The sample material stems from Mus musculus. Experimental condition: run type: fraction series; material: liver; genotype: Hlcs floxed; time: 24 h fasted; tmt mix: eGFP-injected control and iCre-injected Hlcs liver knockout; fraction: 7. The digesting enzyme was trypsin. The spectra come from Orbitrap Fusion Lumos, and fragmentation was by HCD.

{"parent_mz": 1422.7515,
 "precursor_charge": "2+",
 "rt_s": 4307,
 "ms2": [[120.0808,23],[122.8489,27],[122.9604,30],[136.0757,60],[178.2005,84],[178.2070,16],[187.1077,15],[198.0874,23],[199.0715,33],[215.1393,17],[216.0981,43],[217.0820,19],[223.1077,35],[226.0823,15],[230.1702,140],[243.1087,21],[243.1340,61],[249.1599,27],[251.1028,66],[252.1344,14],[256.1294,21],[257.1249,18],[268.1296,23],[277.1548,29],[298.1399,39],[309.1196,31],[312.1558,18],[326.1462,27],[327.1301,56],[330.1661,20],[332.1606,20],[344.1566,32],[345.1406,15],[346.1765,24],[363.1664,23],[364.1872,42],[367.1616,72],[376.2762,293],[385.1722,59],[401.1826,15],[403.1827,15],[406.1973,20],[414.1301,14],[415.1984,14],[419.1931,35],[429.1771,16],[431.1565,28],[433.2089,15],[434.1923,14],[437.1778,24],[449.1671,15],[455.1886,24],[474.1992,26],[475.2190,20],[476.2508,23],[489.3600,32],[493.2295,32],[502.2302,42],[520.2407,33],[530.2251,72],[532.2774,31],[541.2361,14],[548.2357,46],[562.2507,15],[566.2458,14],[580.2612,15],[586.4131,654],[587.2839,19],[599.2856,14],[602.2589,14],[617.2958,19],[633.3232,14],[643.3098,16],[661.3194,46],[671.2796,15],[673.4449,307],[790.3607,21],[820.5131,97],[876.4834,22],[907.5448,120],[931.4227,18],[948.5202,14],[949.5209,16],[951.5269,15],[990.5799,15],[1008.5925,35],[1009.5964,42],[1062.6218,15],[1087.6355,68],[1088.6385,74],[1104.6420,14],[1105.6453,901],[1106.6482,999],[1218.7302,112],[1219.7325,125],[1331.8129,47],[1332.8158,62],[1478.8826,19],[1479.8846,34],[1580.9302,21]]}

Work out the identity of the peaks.
y1+ +K(tmt) = 376.2762 | y2+ +L = 489.3600 | y3+ +P = 586.4131 | y4+ +S = 673.4449 | y5+ +F = 820.5131 | y6+ +S = 907.5448 | y7+ +T = 1008.5925 | y8+ +P = 1105.6453 | y9+ +I = 1218.7302 | y10+ +L = 1331.8129 | y11+ +F = 1478.8826 | b2+ +ES = 217.0820 | b4+ +VS = 403.1827 | b5+ +Y = 566.2458 | y7-H2O+ = 990.5799 | y8-H2O+ = 1087.6355 | b2-H2O+ = 199.0715 | b3-H2O+ = 298.1399 | b4-H2O+ = 385.1722 | b5-H2O+ = 548.2357 | b6-H2O+ = 661.3194 | b7-H2O+ = 790.3607 | int SV = 187.1077 | int SQ-H2O = 198.0874 | int LE-CO = 215.1393 | int SQ = 216.0981 | int SY-CO = 223.1077 | int QN = 243.1087 | int LE = 243.1340 | int YL-CO = 249.1599 | int SY = 251.1028 | int QQ = 257.1249 | int YL = 277.1548 | int LES-H2O = 312.1558 | int SQQ-H2O = 326.1462 | int ESQ-H2O = 327.1301 | int LES = 330.1661 | int FSP = 332.1606 | int SQQ = 344.1566 | int ESQ = 345.1406 | int SYL-H2O = 346.1765 | int NTF = 363.1664 | int SYL = 364.1872 | int YLE = 406.1973 | int SFSP = 419.1931 | int PTSF = 433.2089 | int NTFL = 476.2508 | int SYLE = 493.2295 | int PTSFS = 520.2407 | int PTSFSP = 617.2958 | immonium F = 120.0808 | immonium Y = 136.0757 | tag ion = 230.1702 | y7+ isotope = 1009.5964 | y8-H2O+ isotope = 1088.6385 | y8+ isotope = 1106.6482 | y9+ isotope = 1219.7325 | y10+ isotope = 1332.8158

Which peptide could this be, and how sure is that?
{"ESVSYLESQQNTFLIPTSFSPLK(tmt)": "99%"}

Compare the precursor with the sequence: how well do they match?
The theoretical m/z is 1422.7471, which gives an error of +3.1 ppm.

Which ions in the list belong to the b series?
b2, b4 and b5.

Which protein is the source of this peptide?
Protein NipSnap homolog 3B (Nipsnap3b, Q9CQE1), residues 225 to 247.